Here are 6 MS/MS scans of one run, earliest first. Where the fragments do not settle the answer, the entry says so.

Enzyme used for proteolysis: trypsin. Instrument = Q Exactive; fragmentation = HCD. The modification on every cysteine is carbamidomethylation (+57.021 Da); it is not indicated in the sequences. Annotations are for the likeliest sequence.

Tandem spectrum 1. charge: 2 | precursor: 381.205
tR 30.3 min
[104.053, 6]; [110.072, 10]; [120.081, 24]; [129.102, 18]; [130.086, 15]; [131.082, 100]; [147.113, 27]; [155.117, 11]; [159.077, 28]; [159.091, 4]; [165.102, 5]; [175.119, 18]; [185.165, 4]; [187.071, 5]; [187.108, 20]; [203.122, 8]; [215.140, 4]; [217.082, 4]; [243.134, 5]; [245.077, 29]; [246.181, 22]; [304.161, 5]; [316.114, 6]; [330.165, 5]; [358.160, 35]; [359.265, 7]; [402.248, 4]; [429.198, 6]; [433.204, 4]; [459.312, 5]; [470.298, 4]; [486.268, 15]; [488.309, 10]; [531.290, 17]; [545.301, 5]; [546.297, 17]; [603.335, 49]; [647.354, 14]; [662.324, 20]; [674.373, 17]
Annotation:
mz,ion
147.113,y(1) +K
246.181,y(2) +V
359.265,y(3) +L
488.309,y(4) +E
603.335,y(5) +D
674.373,y(6) +A
159.077,b(2) +SA
129.102,y(1)-H2O
130.086,y(1)-NH3
470.298,y(4)-H2O
131.082,a(2)
187.071,AD internal
215.140,EL-CO internal
217.082,DE-CO internal
243.134,EL internal
245.077,DE internal
316.114,ADE internal
358.160,DEL internal
429.198,ADEL internal
Candidate: SADELVK, very strong, 98%
Modified residues: none; Explained intensity: 64%; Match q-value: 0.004

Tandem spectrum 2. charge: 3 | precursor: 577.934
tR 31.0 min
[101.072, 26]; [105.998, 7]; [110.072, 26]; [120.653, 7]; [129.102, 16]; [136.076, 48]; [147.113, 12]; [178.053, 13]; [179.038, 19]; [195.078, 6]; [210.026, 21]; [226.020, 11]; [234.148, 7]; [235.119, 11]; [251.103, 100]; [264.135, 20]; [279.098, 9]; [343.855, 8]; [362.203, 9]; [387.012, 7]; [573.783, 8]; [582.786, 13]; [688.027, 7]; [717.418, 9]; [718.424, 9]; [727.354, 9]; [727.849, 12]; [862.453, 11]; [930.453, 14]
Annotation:
mz,ion
147.113,y(1) +K
234.148,y(2) +S
362.203,y(3) +Q
930.453,y(7)
582.786,y(9) 2+ +PH
727.354,y(12) 2+ +TST
279.098,b(2) +DY
129.102,y(1)-H2O
573.783,y(9)-H2O 2+
251.103,a(2)
235.119,PH internal
101.072,imm Q
110.072,imm H
136.076,imm Y
Candidate: DYTSTPHHFFHQSK, strong, 90%
Modified residues: none; Explained intensity: 65%; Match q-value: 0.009

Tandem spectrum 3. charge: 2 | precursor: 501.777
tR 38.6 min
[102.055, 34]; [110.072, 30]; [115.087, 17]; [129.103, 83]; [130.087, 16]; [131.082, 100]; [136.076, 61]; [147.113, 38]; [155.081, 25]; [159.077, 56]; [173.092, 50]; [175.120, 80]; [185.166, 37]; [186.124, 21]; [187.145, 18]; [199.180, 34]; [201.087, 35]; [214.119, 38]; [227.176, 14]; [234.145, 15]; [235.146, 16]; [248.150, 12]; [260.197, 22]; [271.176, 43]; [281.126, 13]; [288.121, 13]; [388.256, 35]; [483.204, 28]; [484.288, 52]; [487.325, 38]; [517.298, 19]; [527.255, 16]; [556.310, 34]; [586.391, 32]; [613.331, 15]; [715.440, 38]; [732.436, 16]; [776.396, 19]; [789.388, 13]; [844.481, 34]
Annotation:
mz,ion
147.113,y(1) +K
260.197,y(2) +L
388.256,y(4) +GA
487.325,y(5) +V
586.391,y(6) +V
715.440,y(7) +E
844.481,y(8) +E
159.077,b(2) +SA
288.121,b(3) +E
129.103,y(1)-H2O
130.087,y(1)-NH3
131.082,a(2)
102.055,imm E
Candidate: SAEEVVGALK, very strong, 98%
Modified residues: none; Explained intensity: 41%; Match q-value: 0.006

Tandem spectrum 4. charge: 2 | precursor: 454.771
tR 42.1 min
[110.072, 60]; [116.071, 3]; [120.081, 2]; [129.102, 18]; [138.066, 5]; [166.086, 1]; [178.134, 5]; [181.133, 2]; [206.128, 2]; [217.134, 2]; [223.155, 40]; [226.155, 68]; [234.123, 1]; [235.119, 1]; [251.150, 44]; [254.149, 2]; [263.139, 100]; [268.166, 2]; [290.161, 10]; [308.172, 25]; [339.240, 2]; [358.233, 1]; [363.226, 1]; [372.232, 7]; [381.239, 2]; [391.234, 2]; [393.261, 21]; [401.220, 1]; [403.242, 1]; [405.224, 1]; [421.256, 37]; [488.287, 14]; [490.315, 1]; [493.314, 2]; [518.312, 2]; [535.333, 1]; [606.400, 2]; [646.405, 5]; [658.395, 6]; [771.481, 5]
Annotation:
mz,ion
488.287,y(4)
658.395,y(6) +GI
771.481,y(7) +I
251.150,b(2) +HI
308.172,b(3) +G
421.256,b(4) +I
129.102,y(1)-H2O
226.155,y(2)-H2O
290.161,b(3)-H2O
403.242,b(4)-H2O
223.155,a(2)
393.261,a(4)
110.072,imm H
Candidate: HIGIIMPK, weak, 50%; else other, weak, 50%

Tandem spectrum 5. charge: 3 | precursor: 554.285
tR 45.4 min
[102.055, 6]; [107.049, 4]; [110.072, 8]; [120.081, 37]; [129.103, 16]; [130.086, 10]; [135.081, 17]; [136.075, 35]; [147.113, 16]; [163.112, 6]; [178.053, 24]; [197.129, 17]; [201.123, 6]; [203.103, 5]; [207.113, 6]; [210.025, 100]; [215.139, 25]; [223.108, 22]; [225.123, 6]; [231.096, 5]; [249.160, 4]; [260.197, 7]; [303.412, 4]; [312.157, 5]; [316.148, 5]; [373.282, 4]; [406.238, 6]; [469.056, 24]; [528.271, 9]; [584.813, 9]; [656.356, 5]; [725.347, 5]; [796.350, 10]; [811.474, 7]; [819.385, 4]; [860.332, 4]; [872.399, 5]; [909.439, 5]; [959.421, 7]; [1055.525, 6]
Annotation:
mz,ion
147.113,y(1) +K
260.197,y(2) +L
373.282,y(3) +I
811.474,y(7)
406.238,y(7) 2+
1055.525,y(9) +DE
528.271,y(9) 2+
584.813,y(10) 2+ +I
129.103,y(1)-H2O
130.086,y(1)-NH3
225.123,b(2)-H2O
312.157,b(3)-H2O
102.055,a(1)
215.139,a(2)
110.072,imm H
136.075,imm Y
Candidate: ELSYIDEHDSVILK, strong, 90%
Modified residues: none; Explained intensity: 35%; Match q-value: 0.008

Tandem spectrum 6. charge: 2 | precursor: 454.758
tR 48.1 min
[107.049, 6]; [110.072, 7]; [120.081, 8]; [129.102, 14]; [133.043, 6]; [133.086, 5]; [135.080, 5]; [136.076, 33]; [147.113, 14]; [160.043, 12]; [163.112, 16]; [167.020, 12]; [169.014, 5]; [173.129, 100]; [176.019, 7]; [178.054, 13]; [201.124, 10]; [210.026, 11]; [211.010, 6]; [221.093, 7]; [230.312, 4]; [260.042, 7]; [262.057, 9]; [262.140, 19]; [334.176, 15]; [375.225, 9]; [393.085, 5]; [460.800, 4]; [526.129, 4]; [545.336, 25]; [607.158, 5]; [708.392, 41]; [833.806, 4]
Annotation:
mz,ion
147.113,y(1) +K
262.140,y(2) +D
375.225,y(3) +L
545.336,y(5) +GL
708.392,y(6) +Y
201.124,b(2) +SL
129.102,y(1)-H2O
173.129,a(2)
221.093,YG internal
334.176,LYG internal
136.076,imm Y
Candidate: SLYGLLDK, moderate, 80%; else SIYTSPIK, very weak, 5%; else other, very weak, 15%
The fragments do not clearly separate these candidates.